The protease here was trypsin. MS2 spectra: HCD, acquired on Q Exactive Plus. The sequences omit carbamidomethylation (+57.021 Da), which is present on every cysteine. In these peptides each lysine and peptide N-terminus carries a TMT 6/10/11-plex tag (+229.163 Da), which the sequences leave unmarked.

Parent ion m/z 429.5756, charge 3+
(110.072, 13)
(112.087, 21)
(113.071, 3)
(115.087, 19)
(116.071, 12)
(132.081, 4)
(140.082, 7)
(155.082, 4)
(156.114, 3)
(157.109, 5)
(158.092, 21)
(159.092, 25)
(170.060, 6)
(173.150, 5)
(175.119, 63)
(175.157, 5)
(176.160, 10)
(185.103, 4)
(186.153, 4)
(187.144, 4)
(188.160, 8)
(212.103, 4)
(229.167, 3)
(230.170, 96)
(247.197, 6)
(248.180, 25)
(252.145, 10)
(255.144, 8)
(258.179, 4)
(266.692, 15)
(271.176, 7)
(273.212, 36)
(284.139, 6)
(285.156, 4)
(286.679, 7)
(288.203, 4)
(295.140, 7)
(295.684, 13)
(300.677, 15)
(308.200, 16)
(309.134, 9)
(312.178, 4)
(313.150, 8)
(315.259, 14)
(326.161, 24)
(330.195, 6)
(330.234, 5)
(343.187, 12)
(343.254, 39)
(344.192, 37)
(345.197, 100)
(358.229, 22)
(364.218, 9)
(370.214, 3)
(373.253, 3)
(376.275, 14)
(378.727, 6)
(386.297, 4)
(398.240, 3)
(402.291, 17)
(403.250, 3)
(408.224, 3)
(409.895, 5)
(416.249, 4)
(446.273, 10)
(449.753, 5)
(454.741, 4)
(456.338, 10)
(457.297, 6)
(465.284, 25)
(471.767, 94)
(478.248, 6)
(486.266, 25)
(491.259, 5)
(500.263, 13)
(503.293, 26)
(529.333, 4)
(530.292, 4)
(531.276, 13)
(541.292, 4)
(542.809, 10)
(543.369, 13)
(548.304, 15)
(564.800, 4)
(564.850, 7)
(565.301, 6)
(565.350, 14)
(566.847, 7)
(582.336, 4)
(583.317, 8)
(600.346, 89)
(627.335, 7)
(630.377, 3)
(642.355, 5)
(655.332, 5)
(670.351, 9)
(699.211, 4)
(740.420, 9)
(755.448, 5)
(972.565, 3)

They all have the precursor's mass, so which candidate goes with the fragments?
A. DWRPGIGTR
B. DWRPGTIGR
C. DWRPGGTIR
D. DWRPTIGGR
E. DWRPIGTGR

Chosen: C (DWRPGGTIR). Ion matches (b and y): 10 for A, 10 for B, 12 for C, 9 for D and 9 for E.

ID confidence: high
Explained peaks:
  345.197 b1
  230.170 tag ion
  471.767 y8^2
  600.346 y6
  175.119 y1
  344.192 b3^2
  503.293 y5
  486.266 y5-NH3
  159.092 immonium W
  158.092 y1-NH3
  112.087 immonium R-NH3
  300.677 y6^2
  531.276 b2
  500.263 b7^2
  343.187 internal WR
  446.273 y4
  670.351 b3-NH3
  583.317 y6-NH3
  313.150 internal PGGT
  271.176 y2-NH3
  378.727 y7^2
  491.259 b7-H2O^2
  157.109 y1-H2O
  155.082 internal PG
  288.203 y2
  582.336 y6-H2O
  212.103 internal PGG
  370.214 y7-NH3^2